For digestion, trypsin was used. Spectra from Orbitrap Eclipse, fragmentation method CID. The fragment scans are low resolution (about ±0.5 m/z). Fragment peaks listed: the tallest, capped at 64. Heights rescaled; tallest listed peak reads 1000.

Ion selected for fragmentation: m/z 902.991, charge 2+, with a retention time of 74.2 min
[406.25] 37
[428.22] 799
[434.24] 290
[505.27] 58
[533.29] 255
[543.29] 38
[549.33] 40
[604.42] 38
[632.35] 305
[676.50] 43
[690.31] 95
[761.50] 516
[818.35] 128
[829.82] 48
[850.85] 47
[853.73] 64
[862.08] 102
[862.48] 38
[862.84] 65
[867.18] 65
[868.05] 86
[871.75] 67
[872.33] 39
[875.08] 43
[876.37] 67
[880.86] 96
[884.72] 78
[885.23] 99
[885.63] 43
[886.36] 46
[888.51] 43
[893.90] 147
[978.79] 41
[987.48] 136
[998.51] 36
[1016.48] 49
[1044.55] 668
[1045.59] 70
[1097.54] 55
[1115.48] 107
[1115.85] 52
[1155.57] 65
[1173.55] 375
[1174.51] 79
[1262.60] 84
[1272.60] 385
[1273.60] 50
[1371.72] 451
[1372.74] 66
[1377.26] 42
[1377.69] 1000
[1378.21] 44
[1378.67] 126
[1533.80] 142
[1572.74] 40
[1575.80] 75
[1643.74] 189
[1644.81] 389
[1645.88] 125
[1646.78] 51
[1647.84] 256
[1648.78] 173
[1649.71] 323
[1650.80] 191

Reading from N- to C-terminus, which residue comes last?
Arginine, i.e. R.

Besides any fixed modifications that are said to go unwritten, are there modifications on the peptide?
Yes, the peptide is modified: a TMTpro tag on the N-terminus.

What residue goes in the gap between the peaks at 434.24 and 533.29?
Observed 99.05, residue mass 99.07, matched to valine (V).

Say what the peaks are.
- y_4, 428.22
- y_5 +D, 543.29
- y_6 +F, 690.31
- y_9 +PTV, 987.48
- y_10 +G, 1044.55
- y_11 +E, 1173.55
- y_12 +V, 1272.60
- y_13 +V, 1371.72
- b_1 +[TMTpro]-E, 434.24
- b_2 +V, 533.29
- b_3 +V, 632.35
- b_4 +E, 761.50
- b_5 +G, 818.35
- b_7 +PT, 1016.48
- b_8 +V, 1115.48
- b_9 +F, 1262.60
- b_10 +D, 1377.69
- b_12 +GV, 1533.80
- y_8-H2O, 872.33
- y_11-H2O, 1155.57
- b_7-H2O, 998.51
- b_8-H2O, 1097.54
- a_1, 406.25
- a_2, 505.27
- a_3, 604.42
- precursor-H2O^2, 893.90
- y_10 iso1, 1045.59
- y_11 iso1, 1174.51
- y_12 iso1, 1273.60
- y_13 iso1, 1372.74

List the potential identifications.
  [TMTpro]-EVVEGPTVFDGVPR: secure

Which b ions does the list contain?
b1, b2, b3, b4, b5, b7, b8, b9, b10 and b12.

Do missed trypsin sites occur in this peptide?
Missed sites: 0.

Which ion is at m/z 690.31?
m/z 690.31 is y_6: the last 6 residues (FDGVPR), charge 1+.

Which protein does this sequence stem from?
Amidohydrolase-related domain-containing protein (KY5_0294c, A0A291Q146), residues 275 to 288.